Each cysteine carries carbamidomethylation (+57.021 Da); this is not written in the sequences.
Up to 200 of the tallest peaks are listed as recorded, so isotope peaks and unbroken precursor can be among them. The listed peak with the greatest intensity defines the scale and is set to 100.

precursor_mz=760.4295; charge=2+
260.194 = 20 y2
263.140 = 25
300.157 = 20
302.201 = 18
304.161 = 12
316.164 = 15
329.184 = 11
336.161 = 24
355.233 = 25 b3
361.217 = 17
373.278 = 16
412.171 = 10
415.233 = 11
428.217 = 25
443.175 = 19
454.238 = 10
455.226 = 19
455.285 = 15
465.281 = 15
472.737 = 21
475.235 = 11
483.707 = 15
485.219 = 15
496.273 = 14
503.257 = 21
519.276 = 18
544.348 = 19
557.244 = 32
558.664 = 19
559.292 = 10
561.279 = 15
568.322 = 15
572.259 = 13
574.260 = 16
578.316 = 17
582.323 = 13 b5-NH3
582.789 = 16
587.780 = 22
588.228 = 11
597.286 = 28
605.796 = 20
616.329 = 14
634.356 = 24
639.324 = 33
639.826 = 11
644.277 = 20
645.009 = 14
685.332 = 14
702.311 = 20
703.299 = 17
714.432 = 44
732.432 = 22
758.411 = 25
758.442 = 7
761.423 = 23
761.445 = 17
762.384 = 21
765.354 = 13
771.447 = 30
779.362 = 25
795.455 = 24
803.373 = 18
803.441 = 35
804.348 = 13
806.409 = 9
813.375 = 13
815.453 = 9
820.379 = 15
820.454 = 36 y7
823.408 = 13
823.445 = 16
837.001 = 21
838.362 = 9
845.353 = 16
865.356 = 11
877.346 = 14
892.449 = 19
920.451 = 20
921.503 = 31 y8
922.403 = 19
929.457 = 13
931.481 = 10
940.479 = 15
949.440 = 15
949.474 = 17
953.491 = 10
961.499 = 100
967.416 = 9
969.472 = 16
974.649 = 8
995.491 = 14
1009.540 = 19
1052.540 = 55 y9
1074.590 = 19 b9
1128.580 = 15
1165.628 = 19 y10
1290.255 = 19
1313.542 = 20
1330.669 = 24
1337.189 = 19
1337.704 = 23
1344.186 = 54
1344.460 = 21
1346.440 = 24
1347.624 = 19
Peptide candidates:
- LLQLMTNLFDALK, probability 80%
Measured neutral mass: 1518.844 Da

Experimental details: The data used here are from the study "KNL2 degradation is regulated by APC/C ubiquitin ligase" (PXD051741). The sample was taken from Arabidopsis thaliana. Sample conditions: extract: IgG bead affinity purification, in-gel tryptic digest. The protease used was trypsin. Which instrument? maXis.